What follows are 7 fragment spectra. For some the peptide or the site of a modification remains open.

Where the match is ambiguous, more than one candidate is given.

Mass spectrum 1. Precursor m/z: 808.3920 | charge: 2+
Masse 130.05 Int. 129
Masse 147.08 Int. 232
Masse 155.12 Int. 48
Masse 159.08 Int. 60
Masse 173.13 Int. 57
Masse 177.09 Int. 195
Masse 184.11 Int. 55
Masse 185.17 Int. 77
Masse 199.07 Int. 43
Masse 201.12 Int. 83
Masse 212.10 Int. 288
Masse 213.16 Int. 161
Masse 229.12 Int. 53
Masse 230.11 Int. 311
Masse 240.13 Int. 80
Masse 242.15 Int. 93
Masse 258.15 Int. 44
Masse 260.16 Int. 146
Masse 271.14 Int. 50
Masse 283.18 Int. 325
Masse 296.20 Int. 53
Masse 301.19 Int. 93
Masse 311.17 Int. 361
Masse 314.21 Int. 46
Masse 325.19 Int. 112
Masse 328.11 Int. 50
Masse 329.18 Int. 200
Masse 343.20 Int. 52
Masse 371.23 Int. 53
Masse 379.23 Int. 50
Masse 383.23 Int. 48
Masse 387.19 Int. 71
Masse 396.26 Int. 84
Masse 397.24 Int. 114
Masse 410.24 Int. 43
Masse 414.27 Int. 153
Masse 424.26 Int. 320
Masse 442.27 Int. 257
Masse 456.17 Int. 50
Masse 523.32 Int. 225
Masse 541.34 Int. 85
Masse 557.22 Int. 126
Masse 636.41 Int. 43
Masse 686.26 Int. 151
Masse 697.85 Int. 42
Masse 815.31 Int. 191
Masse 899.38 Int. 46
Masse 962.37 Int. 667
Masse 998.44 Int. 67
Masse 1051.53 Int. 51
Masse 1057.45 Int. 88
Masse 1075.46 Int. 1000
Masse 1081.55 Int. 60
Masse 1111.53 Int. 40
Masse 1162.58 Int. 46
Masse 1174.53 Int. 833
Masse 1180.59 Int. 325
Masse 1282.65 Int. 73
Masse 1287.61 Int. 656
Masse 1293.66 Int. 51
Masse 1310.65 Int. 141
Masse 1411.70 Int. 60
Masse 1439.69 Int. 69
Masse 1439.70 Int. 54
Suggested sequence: AGTVLVLFEETQESA plus a sodium ion in place of a proton (+21.982 Da), site not determined
Match confidence: 90%
Lower-ranked matches: none found
Explained peaks:
ion	m/z
y2	177.09
y3	328.11
y4	456.17
y5	557.22
y6	686.26
y7	815.31
y8	962.37
y9	1075.46
y10	1174.53
y11	1287.61
b3	230.11
b4	329.18
b5	442.27
b6	541.34
b13	1439.70
y2-H2O	159.08
y9-H2O	1057.45
b3-H2O	212.10
b4-H2O	311.17
b5-H2O	424.26
b6-H2O	523.32
b7-H2O	636.41
a4	301.19
a5	414.27
int(TV-CO)	173.13
int(VL-CO)	185.17
int(TV)	201.12
int(VL)	213.16
int(GTV-H2O)	240.13
int(GTV)	258.15
int(TVL-H2O)	296.20
int(TVL)	314.21
int(GTVL)	371.23

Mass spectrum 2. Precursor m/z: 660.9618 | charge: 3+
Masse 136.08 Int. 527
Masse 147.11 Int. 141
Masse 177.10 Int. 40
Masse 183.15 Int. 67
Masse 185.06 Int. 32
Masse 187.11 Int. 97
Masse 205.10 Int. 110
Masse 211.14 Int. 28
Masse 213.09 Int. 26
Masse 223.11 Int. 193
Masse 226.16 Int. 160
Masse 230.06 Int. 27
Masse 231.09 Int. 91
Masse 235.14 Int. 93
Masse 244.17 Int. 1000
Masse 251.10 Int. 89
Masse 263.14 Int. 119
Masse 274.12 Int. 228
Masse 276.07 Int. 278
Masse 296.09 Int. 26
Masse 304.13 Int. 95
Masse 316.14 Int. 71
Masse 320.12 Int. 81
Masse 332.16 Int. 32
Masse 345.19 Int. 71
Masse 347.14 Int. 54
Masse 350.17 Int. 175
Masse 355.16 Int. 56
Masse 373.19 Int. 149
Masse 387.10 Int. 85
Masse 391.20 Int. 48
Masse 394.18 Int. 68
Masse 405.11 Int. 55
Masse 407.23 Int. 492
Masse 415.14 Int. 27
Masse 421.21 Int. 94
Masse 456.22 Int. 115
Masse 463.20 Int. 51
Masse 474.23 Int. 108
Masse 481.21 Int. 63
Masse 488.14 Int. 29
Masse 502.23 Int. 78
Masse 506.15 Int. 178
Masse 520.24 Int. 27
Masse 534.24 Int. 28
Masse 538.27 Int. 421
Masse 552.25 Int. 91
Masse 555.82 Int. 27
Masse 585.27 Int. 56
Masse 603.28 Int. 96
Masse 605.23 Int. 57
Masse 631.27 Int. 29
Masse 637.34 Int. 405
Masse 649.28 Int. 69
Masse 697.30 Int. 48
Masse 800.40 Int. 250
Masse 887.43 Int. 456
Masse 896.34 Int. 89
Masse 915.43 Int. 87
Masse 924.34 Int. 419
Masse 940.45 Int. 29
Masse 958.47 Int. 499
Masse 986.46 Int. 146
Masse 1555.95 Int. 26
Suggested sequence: FGSVT(fo)EC(cam)DVASYVMYPK
Match confidence: 90%
Lower-ranked matches: none found
Explained peaks:
ion	m/z
y1	147.11
y2	244.17
y3	407.23
y4	538.27
y5	637.34
y6	800.40
y7	887.43
y8	958.47
b2	205.10
b4	391.20
b5	520.24
b6	649.28
b8	924.34
y2-H2O	226.16
y8-H2O	940.45
b3-H2O	274.12
b4-H2O	373.19
b5-H2O	502.23
b6-H2O	631.27
a2	177.10
a8	896.34
int(SV)	187.11
int(SY-CO)	223.11
int(YV-CO)	235.14
int(SY)	251.10
int(YV)	263.14
int(C(cam)D)	276.07
int(SYV-H2O)	332.16
int(SYV)	350.17
int(EC(cam)D-H2O)	387.10
int(YVM)	394.18
int(EC(cam)D)	405.11
int(VASY)	421.21
int(SYVM)	481.21
imm(Y)	136.08

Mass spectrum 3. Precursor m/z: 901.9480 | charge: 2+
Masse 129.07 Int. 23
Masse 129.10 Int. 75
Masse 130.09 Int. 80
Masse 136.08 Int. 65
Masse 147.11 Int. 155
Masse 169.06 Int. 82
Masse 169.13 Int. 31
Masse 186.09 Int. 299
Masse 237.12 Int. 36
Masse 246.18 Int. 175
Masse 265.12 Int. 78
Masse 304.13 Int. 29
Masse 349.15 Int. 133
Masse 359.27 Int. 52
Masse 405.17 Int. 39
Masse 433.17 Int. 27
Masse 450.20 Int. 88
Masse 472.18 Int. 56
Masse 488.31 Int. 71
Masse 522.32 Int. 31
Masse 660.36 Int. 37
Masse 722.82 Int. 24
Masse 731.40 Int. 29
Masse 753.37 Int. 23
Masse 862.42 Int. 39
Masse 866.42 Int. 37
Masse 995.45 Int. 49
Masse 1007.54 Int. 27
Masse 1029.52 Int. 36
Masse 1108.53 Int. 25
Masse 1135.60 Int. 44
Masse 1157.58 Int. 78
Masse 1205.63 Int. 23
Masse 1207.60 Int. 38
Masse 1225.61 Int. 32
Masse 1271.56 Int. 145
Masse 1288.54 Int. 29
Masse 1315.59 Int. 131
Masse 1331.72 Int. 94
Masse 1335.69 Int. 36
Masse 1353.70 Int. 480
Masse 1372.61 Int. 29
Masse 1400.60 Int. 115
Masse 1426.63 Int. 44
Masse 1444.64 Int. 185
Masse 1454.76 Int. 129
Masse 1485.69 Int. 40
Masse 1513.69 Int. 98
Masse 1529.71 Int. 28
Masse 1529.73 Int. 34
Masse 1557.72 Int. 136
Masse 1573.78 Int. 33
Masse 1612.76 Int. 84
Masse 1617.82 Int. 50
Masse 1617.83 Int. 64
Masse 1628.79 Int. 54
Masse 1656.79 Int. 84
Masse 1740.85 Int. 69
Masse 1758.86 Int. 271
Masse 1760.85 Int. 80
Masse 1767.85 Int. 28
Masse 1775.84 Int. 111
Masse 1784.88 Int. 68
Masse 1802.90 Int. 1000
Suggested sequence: GQYTPVGAYLAGDEIVK with a sodium ion in place of a proton (+21.982 Da); the site is not settled
Match confidence: 90%
Lower-ranked matches: none found
Explained peaks:
ion	m/z
y1	147.11
y2	246.18
y3	359.27
y4	488.31
y7	753.37
y9	1029.52
y11	1157.58
y13	1353.70
y14	1454.76
y15	1617.82
b2	186.09
b3	349.15
b4	450.20
b13	1315.59
b14	1444.64
b15	1557.72
b16	1656.79
y1-H2O	129.10
y1-NH3	130.09
y13-H2O	1335.69
b2-NH3	169.06
b4-NH3	433.17
b14-H2O	1426.63
a15	1529.73
a16	1628.79
prec	1802.90
int(GA)	129.07
int(YT-CO)	237.12
int(YT)	265.12
imm(Y)	136.08

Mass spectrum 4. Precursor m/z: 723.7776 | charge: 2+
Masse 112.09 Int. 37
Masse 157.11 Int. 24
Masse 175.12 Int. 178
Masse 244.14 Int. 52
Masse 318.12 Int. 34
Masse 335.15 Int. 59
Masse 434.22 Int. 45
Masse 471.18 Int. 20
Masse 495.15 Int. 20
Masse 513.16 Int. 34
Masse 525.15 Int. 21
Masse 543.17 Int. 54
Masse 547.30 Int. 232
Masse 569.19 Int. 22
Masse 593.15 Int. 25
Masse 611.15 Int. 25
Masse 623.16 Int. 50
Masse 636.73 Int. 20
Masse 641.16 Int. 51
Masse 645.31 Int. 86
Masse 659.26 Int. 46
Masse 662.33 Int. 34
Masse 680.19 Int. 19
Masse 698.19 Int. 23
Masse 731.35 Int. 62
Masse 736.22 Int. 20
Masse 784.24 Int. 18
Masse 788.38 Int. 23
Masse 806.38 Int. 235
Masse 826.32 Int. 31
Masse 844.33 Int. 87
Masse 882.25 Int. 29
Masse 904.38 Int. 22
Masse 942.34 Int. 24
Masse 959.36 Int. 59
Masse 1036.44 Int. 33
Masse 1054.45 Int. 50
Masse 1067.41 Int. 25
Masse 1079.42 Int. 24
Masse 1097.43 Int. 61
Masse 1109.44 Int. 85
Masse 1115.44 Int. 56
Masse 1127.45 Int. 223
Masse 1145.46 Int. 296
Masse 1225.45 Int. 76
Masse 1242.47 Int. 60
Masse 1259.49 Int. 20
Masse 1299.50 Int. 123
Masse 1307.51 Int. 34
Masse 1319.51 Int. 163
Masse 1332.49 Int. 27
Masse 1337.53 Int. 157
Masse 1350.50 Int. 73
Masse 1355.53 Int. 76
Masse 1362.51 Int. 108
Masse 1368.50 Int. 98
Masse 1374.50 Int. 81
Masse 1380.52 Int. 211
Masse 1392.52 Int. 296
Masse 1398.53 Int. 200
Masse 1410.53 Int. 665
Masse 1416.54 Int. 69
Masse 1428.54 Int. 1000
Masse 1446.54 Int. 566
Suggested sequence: EGDSVDGSDLVC(cam)R with a calcium ion in place of two protons (+37.947 Da); the site is not settled
Match confidence: 90%
Lower-ranked matches: none found
Explained peaks:
ion	m/z
y1	175.12
y2	335.15
y3	434.22
y4	547.30
y5	662.33
y7	806.38
y8	959.36
y10	1145.46
y12²⁺	659.26
y1-H2O	157.11
y2-NH3	318.12
y6-H2O	731.35
y7-H2O	788.38
y8-NH3	942.34
y8-H2O²⁺	471.18
y10-H2O	1127.45
y11-H2O	1242.47
y12-H2O	1299.50
b6-H2O	623.16
b7-H2O	680.19
b9-H2O	882.25
prec	1446.54
imm(R-NH3)	112.09

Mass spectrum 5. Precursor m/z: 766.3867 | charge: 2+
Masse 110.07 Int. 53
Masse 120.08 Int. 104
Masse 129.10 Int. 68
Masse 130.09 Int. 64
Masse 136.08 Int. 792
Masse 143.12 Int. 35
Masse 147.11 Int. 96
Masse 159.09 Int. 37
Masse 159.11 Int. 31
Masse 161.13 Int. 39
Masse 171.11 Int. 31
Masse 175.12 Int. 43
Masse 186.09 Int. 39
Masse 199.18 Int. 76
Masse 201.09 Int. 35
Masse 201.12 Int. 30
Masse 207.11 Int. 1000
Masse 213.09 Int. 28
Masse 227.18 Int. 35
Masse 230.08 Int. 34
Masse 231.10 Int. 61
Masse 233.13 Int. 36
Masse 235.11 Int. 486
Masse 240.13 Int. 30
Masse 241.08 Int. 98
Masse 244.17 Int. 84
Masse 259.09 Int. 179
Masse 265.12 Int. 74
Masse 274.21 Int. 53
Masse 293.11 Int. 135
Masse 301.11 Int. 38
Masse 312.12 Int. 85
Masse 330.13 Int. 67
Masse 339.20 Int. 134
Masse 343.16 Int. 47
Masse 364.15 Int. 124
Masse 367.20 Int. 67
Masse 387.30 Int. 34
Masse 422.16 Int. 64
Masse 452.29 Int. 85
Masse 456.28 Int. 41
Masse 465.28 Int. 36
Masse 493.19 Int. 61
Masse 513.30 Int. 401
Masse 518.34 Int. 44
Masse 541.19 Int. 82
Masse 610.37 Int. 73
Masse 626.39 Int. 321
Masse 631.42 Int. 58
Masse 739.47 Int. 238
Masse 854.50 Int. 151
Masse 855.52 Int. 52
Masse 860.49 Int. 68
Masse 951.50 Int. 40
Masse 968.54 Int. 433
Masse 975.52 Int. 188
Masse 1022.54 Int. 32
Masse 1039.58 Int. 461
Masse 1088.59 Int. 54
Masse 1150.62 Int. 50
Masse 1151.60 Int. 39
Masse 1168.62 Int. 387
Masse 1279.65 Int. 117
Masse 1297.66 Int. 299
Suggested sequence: AYEEANDLLGD(-h2o)IVK
Match confidence: 85%
Lower-ranked matches: none found
Explained peaks:
ion	m/z
y1	147.11
y4	456.28
y5	513.30
y6	626.39
y7	739.47
y8	854.50
y9	968.54
y10	1039.58
y11	1168.62
y12	1297.66
b2	235.11
b3	364.15
b4	493.19
y1-H2O	129.10
y1-NH3	130.09
y11-H2O	1150.62
y11-NH3	1151.60
y12-H2O	1279.65
a2	207.11
int(LG-CO)	143.12
int(LG)	171.11
int(AN)	186.09
int(LL-CO)	199.18
int(EA)	201.09
int(LL)	227.18
int(ND)	230.08
int(EE-CO)	231.10
int(EE-H2O)	241.08
int(EE)	259.09
int(YE-CO)	265.12
int(YE)	293.11
int(AND)	301.11
int(EEA-H2O)	312.12
int(EEA)	330.13
int(NDL)	343.16
int(GD(-h2o)IV)	367.20
int(YEE)	422.16
imm(Y)	136.08

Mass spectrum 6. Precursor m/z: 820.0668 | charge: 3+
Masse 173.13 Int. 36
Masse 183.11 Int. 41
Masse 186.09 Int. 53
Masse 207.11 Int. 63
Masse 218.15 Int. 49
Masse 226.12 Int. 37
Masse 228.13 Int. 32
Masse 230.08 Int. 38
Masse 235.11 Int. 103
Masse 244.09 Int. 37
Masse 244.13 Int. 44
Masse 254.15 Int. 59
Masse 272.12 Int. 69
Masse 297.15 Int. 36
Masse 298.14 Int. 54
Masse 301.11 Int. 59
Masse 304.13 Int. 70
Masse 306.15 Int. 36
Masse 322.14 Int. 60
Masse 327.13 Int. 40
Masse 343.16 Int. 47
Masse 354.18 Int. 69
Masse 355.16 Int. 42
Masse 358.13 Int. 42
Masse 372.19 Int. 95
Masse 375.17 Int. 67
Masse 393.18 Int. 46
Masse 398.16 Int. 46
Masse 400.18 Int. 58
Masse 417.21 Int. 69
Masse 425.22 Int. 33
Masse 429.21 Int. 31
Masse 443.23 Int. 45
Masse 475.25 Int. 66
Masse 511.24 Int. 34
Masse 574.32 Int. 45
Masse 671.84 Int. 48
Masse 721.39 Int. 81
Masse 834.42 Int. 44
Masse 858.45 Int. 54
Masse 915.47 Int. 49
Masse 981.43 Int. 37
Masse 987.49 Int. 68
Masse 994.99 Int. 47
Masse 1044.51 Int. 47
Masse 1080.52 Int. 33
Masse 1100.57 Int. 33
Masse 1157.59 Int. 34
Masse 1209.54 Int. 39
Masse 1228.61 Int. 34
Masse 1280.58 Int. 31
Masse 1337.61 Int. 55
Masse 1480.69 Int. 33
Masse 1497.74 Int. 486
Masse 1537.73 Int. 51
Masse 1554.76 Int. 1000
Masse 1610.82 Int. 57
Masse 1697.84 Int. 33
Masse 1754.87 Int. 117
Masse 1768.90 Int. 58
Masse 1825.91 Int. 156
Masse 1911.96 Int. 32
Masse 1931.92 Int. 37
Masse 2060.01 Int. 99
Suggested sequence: GANGVAYASLPDNAIEH(cam)FVEQAK
Match confidence: 30%
Lower-ranked matches: GANGVAYASLPDNAIE(cam)HFVEQAK 10%
Explained peaks under the best match:
ion	m/z
y2	218.15
y4	475.25
y5	574.32
y6	721.39
y7	915.47
y8	1044.51
y9	1157.59
y10	1228.61
y11²⁺	671.84
y13	1554.76
y14²⁺	834.42
y15	1754.87
y16	1825.91
y17²⁺	994.99
y18	2060.01
y13-NH3	1537.73
int(AN)	186.09
int(AY-CO)	207.11
int(GVA)	228.13
int(DN)	230.08
int(AY)	235.11
int(DNA)	301.11
int(YAS-H2O)	304.13
int(AYA)	306.15
int(YAS)	322.14
int(PDN)	327.13
int(AYAS)	393.18
int(PDNA)	398.16

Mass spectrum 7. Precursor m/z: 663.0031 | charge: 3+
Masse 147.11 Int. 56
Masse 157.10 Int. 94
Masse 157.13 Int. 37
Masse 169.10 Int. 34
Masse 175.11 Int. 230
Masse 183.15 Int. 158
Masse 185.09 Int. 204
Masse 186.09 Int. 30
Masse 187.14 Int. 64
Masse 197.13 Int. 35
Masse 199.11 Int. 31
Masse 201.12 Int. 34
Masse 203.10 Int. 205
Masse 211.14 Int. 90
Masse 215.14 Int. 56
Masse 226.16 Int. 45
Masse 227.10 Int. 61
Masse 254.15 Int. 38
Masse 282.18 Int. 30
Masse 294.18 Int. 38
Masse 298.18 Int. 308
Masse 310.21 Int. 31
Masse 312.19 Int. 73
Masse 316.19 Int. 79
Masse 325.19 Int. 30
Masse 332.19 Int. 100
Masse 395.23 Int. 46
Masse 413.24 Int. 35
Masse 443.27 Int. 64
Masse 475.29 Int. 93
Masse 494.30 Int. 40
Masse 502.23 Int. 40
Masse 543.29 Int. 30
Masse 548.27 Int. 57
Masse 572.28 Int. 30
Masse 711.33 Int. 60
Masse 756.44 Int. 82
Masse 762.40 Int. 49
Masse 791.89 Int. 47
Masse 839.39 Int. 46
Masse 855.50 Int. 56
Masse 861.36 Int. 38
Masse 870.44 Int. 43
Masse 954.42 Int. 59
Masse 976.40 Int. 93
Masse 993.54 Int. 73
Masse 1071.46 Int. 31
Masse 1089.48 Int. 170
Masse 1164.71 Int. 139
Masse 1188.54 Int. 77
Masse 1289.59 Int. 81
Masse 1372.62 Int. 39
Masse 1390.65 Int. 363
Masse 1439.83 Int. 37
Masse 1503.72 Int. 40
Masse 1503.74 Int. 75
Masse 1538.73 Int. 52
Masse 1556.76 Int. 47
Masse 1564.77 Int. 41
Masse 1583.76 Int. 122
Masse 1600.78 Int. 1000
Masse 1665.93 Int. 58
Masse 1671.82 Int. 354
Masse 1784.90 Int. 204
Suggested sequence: TTLAPLTTVIDQYSEGQK + a sodium ion in place of a proton (+21.982 Da) (site open)
Match confidence: 90%
Lower-ranked matches: none found
Explained peaks:
ion	m/z
y1	147.11
y3	332.19
y5	548.27
y6	711.33
y7	839.39
y8	976.40
y9	1089.48
y10	1188.54
y11	1289.59
y12	1390.65
y13	1503.72
y14	1600.78
y15	1671.82
y16	1784.90
b2	203.10
b3	316.19
y9-H2O	1071.46
y14-NH3	1583.76
y14-H2O²⁺	791.89
b2-H2O	185.09
b3-H2O	298.18
a2	175.11
int(AP)	169.10
int(PL-CO)	183.15
int(GQ)	186.09
int(TL-CO)	187.14
int(TL-H2O)	197.13
int(TV)	201.12
int(PL)	211.14
int(TL)	215.14
int(LAP)	282.18
int(PLT-H2O)	294.18
int(PLT)	312.19
int(PLTT)	413.24

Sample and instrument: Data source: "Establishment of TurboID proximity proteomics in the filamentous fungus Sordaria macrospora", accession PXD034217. Sample species: Sordaria macrospora. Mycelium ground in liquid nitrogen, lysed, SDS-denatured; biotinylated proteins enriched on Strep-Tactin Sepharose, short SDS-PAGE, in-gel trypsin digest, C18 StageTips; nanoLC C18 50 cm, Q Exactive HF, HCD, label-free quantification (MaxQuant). Digestion protease: trypsin. Run on Q Exactive HF. Where isotope peaks gave a fragment's charge, it was converted to its singly charged m/z.